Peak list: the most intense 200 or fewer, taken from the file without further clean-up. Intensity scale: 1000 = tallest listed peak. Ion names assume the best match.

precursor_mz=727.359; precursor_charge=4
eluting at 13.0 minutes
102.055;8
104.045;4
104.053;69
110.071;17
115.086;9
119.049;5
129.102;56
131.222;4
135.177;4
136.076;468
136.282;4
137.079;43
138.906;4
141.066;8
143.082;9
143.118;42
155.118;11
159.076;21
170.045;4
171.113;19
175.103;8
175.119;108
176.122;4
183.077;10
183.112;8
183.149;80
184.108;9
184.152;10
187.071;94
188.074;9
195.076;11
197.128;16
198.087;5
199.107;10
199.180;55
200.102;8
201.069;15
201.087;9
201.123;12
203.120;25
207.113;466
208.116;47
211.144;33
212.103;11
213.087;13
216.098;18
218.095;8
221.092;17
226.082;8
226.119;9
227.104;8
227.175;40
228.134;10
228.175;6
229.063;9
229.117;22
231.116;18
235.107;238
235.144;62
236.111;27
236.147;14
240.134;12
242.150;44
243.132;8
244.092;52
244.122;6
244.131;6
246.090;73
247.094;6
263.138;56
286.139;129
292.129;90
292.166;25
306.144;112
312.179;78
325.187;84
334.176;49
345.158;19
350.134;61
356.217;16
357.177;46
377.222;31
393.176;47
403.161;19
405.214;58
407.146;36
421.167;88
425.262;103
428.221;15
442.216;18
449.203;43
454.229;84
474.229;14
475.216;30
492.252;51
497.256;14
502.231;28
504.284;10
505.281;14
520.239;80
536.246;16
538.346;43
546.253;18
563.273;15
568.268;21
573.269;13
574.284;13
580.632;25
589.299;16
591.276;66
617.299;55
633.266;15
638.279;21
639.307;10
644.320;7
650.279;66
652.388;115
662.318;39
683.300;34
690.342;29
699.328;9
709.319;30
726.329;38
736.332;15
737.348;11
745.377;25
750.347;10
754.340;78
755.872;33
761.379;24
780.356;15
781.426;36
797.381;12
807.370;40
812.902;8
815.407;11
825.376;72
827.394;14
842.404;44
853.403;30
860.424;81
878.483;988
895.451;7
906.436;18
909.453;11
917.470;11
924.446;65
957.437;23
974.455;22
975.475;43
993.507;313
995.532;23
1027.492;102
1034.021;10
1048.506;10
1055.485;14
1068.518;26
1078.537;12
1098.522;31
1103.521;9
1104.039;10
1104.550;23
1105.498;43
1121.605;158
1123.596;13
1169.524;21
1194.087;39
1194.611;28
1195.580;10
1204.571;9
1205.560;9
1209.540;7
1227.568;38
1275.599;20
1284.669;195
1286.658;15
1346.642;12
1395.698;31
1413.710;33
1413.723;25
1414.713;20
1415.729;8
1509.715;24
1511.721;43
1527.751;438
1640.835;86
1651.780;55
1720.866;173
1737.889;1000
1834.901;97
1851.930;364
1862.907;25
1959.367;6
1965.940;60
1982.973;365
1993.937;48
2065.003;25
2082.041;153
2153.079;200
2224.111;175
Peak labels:
mz,ion
175.119,y1
312.179,y2
425.262,y3
538.346,y4
652.388,y5
781.426,y6
878.483,y7
993.507,y8
497.256,y8++
1121.605,y9
1284.669,y10
1413.710,y11
1527.751,y12
1640.835,y13
1737.889,y14
1851.930,y15
1982.973,y16
2082.041,y17
2153.079,y18
2224.111,y19
1194.087,y20++
235.107,b2
292.129,b3
421.167,b4
520.239,b5
683.300,b6
754.340,b7
825.376,b8
924.446,b9
1055.485,b10
1169.524,b11
1395.698,y11-H2O
755.872,y12-NH3++
1720.866,y14-NH3
1834.901,y15-NH3
917.470,y15-H2O++
1965.940,y16-NH3
2065.003,y17-NH3
1104.039,y19-NH3++
403.161,b4-H2O
502.231,b5-H2O
736.332,b7-H2O
807.370,b8-H2O
906.436,b9-H2O
207.113,a2
393.176,a4
797.381,a8
1027.492,a10
115.086,int. AA-CO
143.082,int. AA
143.118,int. AV-CO
159.076,int. GE-CO
171.113,int. AV
183.149,int. PI-CO
184.108,int. NP-CO
187.071,int. GE
199.107,int. PE-CO
199.180,int. IL-CO
201.123,int. EV-CO
203.120,int. VM-CO
211.144,int. PI
212.103,int. NP
213.087,int. DP
216.098,int. NE-CO
218.095,int. MN-CO
221.092,int. YG
226.082,int. NE-H2O
227.104,int. PE
227.175,int. IL
228.134,int. IN
229.117,int. EV
231.116,int. VM
235.144,int. VY-CO
242.150,int. AAV
244.092,int. NE
244.131,int. KD
246.090,int. MN
263.138,int. VY
286.139,int. GEV
292.166,int. YK
306.144,int. YAA
325.187,int. NPI
334.176,int. VYA
345.158,int. VMN
350.134,int. YGE
357.177,int. INE
405.214,int. VYAA
449.203,int. YGEV
454.229,int. PINE
102.055,Imm-E
104.053,Imm-M
110.071,Imm-H
136.076,Imm-Y
137.079,Imm-Y isotope
176.122,y1 isotope
184.152,int. PI-CO isotope
188.074,int. GE isotope
208.116,a2 isotope
236.111,b2 isotope
236.147,int. VY-CO isotope
247.094,int. MN isotope
1104.550,y19-NH3++ isotope
1414.713,y11 isotope
First choice: AYGEVYAAVMNPINEYKDPENILHR
Estimated probability: 99%
Also possible: none
Modifications: none
Calculated mass: 2905.4069 Da
Explained intensity: 83%
Precursor neutral mass: 2905.407 Da
Order not fixed by the main ion series: A1-Y2

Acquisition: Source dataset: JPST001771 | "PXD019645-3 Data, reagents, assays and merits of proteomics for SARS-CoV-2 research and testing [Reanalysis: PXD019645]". Protein digestion was performed with trypsin. MS used: Orbitrap Fusion Lumos.